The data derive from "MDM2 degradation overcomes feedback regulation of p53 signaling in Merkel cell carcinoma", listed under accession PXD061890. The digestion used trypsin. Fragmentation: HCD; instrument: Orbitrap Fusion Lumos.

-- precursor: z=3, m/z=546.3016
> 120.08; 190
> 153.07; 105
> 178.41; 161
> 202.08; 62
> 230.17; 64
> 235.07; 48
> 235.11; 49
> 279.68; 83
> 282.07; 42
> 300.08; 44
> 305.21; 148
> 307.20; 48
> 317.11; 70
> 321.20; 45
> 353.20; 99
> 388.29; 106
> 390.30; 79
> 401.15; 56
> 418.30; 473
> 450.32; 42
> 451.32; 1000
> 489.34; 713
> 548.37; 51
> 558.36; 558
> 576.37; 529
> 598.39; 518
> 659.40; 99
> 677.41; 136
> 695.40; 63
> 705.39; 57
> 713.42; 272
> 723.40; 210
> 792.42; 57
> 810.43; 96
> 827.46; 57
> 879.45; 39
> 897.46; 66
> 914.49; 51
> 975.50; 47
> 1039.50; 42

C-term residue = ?
The residue is lysine (K).

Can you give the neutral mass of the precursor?
Evaluating 3 × (m/z − 1.00728) gives 1635.883 Da.

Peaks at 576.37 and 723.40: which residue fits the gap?
Gap of 147.03 observed, consistent with residue mass 147.04 for methionine (M) with oxidation.

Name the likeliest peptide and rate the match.
#1 (tmtpro)-LASM(ox)SNDFK(tmtpro) (almost certain)

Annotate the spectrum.
- y1, 451.32
- y2, 598.39
- y3, 713.42
- y4, 827.46
- y5, 914.49
- b1, 418.30
- b2, 489.34
- b3, 576.37
- b4, 723.40
- b5, 810.43
- b7, 1039.50
- y3-H2O, 695.40
- y5-NH3, 897.46
- b3-H2O, 558.36
- b4-CH4SO, 659.40
- b4-H2O, 705.39
- b5-H2O, 792.42
- b7-CH4SO, 975.50
- a1, 390.30
- a3, 548.37
- int SN, 202.08
- int SM(ox), 235.07
- int SND, 317.11
- immonium F, 120.08
- intact tag, 305.21

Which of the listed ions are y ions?
y1, y2, y3, y4 and y5.

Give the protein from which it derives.
Syntaxin-5 (STX5, Q13190), residues 183 to 191.

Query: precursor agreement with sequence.
Error in ppm: +2.6 (calculated m/z 546.3002).

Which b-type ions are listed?
b1, b2, b3, b4, b5 and b7.